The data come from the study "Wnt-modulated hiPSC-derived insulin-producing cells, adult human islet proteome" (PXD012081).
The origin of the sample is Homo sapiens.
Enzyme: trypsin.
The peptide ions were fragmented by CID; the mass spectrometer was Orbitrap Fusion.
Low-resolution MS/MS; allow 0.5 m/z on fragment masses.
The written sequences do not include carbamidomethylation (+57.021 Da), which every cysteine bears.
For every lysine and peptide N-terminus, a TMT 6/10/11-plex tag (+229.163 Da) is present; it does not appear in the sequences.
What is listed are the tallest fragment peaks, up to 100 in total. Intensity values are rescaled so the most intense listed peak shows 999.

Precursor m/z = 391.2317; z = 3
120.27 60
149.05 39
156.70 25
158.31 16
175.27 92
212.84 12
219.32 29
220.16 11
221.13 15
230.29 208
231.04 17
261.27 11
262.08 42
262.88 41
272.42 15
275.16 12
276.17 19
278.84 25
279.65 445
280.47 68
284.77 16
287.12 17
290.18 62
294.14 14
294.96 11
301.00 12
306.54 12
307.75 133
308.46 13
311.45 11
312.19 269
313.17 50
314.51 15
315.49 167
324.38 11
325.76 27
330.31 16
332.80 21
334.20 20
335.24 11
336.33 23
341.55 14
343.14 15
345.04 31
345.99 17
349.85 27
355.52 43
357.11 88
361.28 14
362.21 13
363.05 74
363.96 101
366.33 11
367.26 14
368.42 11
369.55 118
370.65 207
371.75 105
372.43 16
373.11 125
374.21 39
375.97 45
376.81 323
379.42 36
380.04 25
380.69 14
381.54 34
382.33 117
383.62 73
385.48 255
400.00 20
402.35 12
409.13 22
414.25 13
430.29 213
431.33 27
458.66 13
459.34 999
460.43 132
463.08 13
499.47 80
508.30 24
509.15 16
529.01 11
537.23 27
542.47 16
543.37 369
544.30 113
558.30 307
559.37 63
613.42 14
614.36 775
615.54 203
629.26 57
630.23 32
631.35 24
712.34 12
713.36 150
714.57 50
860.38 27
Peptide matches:
- AELAVFHR: 0.99
Modifications: only the fixed ones
Formula: C51[13C]4H87N14[15N]O13
Error: +1.7 ppm
Share of listed intensity explained: 64%
Bonds covered: 6 of 7
Taxon: Homo sapiens
Order not shown by the fragments: A1-E2
What each peak is:
| m/z | ion |
|---|---|
| 175.27 | y1 |
| 312.19 | y2 |
| 156.70 | y2^2 |
| 459.34 | y3 |
| 230.29 | y3^2 |
| 558.30 | y4 |
| 279.65 | y4^2 |
| 315.49 | y5^2 |
| 430.29 | b2 |
| 543.37 | b3 |
| 614.36 | b4 |
| 307.75 | b4^2 |
| 713.36 | b5 |
| 357.11 | b5^2 |
| 499.47 | b7^2 |
| 385.48 | precursor-H2O^3 |
| 431.33 | b2 iso1 |
| 460.43 | y3 iso1 |
| 544.30 | b3 iso1 |
| 559.37 | y4 iso1 |
| 615.54 | b4 iso1 |